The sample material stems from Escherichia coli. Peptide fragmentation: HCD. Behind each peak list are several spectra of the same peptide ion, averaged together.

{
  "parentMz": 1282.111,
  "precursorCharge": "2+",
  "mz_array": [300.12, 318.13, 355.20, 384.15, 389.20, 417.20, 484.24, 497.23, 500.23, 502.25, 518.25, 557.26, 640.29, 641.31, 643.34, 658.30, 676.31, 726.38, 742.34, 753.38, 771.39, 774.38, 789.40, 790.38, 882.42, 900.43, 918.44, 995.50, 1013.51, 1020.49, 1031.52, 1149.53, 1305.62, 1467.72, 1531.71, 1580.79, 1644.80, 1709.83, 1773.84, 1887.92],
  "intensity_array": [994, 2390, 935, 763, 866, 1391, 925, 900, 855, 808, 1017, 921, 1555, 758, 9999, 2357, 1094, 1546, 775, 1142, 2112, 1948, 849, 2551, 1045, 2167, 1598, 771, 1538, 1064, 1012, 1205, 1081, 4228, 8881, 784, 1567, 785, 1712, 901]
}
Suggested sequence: TTDVTGTIELPEGVEM(ox)VMPGDN(deam)IK, low, 55%; TTDVTGTIELPEGVEMVM(ox)PGDN(deam)IK, very low, 35%
Ions assigned, taking the likeliest candidate:
b3-18: 300.12
b3: 318.13
a4: 389.20
b4: 417.20
b5-18: 500.23
b5: 518.25
b6-18: 557.26
b7-18: 658.30
b7: 676.31
b8-18: 771.39
b8: 789.40
b9-18: 900.43
b9: 918.44
b10-18: 1013.51
b10: 1031.52
y17: 1887.92